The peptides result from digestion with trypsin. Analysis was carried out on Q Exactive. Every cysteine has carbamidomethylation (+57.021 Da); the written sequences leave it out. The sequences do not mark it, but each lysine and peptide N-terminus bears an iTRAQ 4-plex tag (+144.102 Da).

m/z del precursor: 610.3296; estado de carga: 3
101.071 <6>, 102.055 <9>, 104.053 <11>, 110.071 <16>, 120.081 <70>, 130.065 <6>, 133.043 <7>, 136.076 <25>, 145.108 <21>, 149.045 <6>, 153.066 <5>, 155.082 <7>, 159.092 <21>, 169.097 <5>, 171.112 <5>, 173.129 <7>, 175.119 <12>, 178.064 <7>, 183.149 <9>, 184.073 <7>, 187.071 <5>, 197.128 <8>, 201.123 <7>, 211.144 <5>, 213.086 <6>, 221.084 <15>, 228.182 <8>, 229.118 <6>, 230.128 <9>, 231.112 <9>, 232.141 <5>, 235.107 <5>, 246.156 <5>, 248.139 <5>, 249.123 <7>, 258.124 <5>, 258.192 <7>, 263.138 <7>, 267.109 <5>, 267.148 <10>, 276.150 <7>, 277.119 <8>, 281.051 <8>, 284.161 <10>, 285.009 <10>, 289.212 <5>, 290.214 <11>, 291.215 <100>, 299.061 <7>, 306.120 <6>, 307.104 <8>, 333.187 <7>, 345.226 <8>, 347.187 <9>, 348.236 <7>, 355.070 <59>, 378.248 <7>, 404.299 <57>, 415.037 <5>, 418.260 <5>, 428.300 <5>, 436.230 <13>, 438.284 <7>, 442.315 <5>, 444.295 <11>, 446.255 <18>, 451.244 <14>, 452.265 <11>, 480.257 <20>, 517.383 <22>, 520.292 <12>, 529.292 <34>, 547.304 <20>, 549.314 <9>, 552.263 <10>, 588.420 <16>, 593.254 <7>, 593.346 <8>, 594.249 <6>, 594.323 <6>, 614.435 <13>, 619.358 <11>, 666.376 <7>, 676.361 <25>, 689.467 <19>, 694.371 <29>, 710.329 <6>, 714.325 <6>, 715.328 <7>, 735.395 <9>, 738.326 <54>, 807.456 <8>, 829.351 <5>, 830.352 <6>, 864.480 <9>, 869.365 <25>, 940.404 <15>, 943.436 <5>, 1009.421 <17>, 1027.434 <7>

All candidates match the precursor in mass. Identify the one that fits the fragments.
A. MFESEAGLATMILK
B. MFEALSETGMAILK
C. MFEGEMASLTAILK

C, sequence MFEGEMASLTAILK.

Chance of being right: 0.99
Annotation:
m/z 102.055: immonium E
m/z 104.053: immonium M
m/z 120.081: immonium F
m/z 145.108: whole tag
m/z 276.150: b1
m/z 291.215: y1
m/z 404.299: y2
m/z 517.383: y3
m/z 552.263: b3
m/z 588.420: y4
m/z 689.467: y5
m/z 710.329: a5
m/z 738.326: b5
m/z 869.365: b6
m/z 940.404: b7
m/z 1009.421: b8-H2O
m/z 1027.434: b8